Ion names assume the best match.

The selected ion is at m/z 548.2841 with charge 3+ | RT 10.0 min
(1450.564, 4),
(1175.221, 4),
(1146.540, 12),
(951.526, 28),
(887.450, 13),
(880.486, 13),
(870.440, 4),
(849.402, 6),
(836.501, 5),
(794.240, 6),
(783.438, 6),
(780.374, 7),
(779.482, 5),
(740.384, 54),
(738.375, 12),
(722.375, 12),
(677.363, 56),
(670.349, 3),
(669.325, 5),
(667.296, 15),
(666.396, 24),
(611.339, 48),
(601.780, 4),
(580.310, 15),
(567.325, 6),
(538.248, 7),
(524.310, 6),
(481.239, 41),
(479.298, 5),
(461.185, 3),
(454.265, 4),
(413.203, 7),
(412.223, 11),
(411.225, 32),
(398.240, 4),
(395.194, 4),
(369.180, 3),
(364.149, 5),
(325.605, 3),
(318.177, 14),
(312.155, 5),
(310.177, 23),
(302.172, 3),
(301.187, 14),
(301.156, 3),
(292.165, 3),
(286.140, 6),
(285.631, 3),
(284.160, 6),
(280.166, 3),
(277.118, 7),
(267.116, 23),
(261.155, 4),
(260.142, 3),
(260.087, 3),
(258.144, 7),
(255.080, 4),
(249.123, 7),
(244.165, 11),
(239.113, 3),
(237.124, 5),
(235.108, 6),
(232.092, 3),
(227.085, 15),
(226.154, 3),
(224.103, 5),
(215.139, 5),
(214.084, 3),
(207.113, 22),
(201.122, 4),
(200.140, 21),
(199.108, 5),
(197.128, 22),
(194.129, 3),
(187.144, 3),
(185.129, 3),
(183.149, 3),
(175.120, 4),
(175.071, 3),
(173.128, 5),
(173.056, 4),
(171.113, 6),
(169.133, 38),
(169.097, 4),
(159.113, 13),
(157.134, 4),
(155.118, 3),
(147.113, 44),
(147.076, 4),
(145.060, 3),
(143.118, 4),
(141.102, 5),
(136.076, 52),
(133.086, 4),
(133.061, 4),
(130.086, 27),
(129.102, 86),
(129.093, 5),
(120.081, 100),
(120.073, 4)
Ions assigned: 147.113: y1 +K, 310.177: y2 +Y, 411.225: y3 +T, 524.310: y4 +I, 611.339: y5 +S, 740.384: y6 +E, 887.450: y7 +F, 1146.540: y10 +N[Deamidated]GS, 200.140: b2 +AK, 301.187: b3 +T, 398.240: b4 +P, 129.102: y1-18, 130.086: y1-17, 292.165: y2-18, 147.076: y2-17(2+), 284.160: b3-17, 479.298: b5-18, 738.375: b8-18, 145.060: internal-GS, 169.133: internal-PV-28, 171.113: internal-TP-28, 173.056: internal-N[Deamidated]G, 173.128: internal-SI-28, 187.144: internal-IT-28, 197.128: internal-PV, 199.108: internal-TP, 201.122: internal-SI, 207.113: internal-SF-28, 215.139: internal-IT, 235.108: internal-SF, 249.123: internal-FE-28, 260.087: internal-N[Deamidated]GS, 277.118: internal-FE, 302.172: internal-SIT, 312.155: internal-PVN[Deamidated], 364.149: internal-SFE, 369.180: internal-PVN[Deamidated]G, 413.203: internal-TPVN[Deamidated], 120.081: Imm-F, 136.076: Imm-Y, 412.223: y3 iso1
Suggested sequence: AKTPVN[Deamidated]GSFESITYK
Confidence: 95%
Mods: deamidation on N6; Formula: C74H115N17O25; Calculated mass: 1641.8250 Da; Error: +3.3 ppm; Stretches of unproven order: A1-K2, N6-S8

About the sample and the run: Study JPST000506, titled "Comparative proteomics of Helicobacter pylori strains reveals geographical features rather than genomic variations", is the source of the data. Conditions of this sample: organism: Helicobacter pylori. For digestion, trypsin was used.